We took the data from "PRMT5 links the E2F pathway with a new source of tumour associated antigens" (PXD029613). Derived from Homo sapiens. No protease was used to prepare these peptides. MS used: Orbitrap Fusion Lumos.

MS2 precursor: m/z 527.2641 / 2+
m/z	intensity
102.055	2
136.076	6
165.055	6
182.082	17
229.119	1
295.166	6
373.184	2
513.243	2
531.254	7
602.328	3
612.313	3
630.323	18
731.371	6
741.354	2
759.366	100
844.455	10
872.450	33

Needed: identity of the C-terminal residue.
Y, tyrosine.

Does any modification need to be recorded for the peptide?
None.

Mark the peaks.
182.082 y1 +Y | 295.166 y2 +I | 373.184 b3 +RTD | 531.254 b5 +GT | 630.323 b6 +V | 759.366 b7 +E | 872.450 b8 +I | 513.243 b5-H2O | 612.313 b6-H2O | 741.354 b7-H2O | 602.328 a6 | 731.371 a7 | 844.455 a8 | 229.119 internal VE | 102.055 imm. E | 136.076 imm. Y

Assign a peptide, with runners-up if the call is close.
RTDGTVEIY - 99%

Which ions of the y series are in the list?
y1 and y2.

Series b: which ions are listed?
b3, b5, b6, b7 and b8.

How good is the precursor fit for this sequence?
With a calculated m/z of 527.2642, the error comes to -0.2 ppm.

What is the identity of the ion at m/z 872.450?
The peak at m/z 872.450 comes from b8, that is, the first 8 residues (RTDGTVEI), charge 1+.